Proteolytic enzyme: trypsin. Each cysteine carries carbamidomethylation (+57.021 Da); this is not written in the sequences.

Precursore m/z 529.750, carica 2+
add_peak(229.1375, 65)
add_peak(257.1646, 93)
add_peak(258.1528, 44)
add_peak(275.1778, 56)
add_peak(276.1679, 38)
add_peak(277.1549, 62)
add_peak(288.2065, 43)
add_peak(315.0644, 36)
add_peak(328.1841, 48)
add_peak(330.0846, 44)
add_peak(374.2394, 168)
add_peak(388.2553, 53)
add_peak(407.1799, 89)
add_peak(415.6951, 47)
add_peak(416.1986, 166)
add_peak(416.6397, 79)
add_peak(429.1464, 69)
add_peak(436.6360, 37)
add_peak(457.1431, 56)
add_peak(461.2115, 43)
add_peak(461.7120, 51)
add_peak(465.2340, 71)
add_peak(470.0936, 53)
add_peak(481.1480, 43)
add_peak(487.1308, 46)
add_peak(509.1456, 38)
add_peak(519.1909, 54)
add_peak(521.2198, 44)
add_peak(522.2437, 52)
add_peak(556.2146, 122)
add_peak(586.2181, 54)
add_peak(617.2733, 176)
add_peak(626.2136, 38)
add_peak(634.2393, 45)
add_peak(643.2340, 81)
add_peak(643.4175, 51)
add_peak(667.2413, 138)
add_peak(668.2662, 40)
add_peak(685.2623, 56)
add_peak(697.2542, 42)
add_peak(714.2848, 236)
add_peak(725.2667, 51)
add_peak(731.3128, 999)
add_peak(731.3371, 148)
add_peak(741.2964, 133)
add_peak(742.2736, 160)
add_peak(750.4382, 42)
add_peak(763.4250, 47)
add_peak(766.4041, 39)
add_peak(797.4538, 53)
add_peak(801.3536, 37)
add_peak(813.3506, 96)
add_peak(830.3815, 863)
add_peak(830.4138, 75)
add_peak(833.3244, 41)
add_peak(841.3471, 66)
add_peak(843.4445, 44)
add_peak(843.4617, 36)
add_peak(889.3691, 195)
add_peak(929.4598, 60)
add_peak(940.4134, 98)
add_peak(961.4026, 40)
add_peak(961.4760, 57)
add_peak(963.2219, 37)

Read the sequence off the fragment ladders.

Given a precursor m/z of 529.750 and a charge of 2+, the neutral mass equals 1057.485 Da.

y ions in order from the C-terminus, measured from water plus a proton (19.018):
y? 374.2394: +355.2216 = a gap (residues unknown)
y? 617.2733: +243.0339 = Y(+79.97)
y? 731.3128: +114.0395 = N
y? 830.3815: +99.0687 = V
y? 929.4598: +99.0783 = V
Step from the last y ion to MH+: 129.03 = E

Reading from the N-terminal end, the b series starts at a proton (1.007):
b? 328.1841: +327.1768 = a gap (residues unknown)
b? 685.2623: +357.0782 = a gap (residues unknown)
MH+ minus water minus the last b ion: 355.22 = a gap (residues unknown)

The steps fix EVVNY[+79.9663][355.2216], where a mass stands for residues that they leave open.

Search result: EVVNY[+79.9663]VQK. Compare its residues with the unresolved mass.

Gap 355.2216 -> VQK (355.222)
Calculated mass 1057.485 Da; observed 1057.485 Da.

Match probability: 99%
Annotated peaks: b3 at 328.1841, y3 at 374.2394, y6-NH3²⁺ at 407.1799, y6²⁺ at 415.6951, y7²⁺ at 465.2340, int(VVNY[+79.9663]) at 556.2146, y4 at 617.2733, b5-H2O at 667.2413, b5 at 685.2623, y5-NH3 at 714.2848, y5 at 731.3128, y6-NH3 at 813.3506, y6 at 830.3815, y7 at 929.4598